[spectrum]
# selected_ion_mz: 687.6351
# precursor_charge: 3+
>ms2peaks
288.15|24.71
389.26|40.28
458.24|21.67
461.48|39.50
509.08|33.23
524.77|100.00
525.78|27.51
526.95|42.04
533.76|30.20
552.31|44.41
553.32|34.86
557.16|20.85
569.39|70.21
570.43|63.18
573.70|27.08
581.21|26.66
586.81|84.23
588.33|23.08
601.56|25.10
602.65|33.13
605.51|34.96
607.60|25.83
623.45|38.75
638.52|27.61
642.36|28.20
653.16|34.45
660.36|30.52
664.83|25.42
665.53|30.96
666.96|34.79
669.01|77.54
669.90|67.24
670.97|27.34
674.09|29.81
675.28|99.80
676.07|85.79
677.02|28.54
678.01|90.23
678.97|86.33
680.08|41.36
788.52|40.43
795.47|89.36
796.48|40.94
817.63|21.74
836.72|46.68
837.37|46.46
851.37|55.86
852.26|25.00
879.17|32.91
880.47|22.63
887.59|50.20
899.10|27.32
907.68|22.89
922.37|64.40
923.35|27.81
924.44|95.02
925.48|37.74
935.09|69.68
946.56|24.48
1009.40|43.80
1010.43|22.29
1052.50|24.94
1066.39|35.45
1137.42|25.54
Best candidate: M[Oxidation]VYDYYASGAEDQYTLR
Probability correct: 0.99
Chemical formula: C91H129N21O32S
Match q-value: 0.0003
Species: Ceratopteris richardii
Residues the ladder does not order: M1-Y6, D12-Q13, L16-R17
Peak assignments:
| m/z | ion |
|---|---|
| 288.15 | y2 |
| 389.26 | y3 |
| 526.95 | y9^2 |
| 533.76 | b9^2 |
| 552.31 | y4 |
| 569.39 | b10^2 |
| 795.47 | y6 |
| 796.48 | y6 iso1 |
| 836.72 | b14^2 |
| 851.37 | b6 |
| 852.26 | b6 iso1 |
| 887.59 | b15^2 |
| 899.10 | y15-18^2 |
| 922.37 | b7 |
| 923.35 | b7 iso1 |
| 924.44 | y7 |
| 925.48 | y7 iso1 |
| 1009.40 | b8 |
| 1010.43 | b8 iso1 |
| 1052.50 | y9 |
| 1066.39 | b9 |
| 1137.42 | b10 |

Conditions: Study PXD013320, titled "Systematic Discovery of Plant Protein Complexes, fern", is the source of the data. Material from Ceratopteris richardii was analysed. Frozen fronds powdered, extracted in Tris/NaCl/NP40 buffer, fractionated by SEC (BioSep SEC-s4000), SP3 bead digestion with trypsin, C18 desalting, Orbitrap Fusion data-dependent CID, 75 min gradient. Conditions of this sample: run type: fraction series; material: frond extract; extract: native extract, size exclusion chromatography. For digestion, trypsin was used. The mass spectrometer used for acquisition was Orbitrap Fusion. Fragment masses are of low resolution, good to about 0.5 m/z.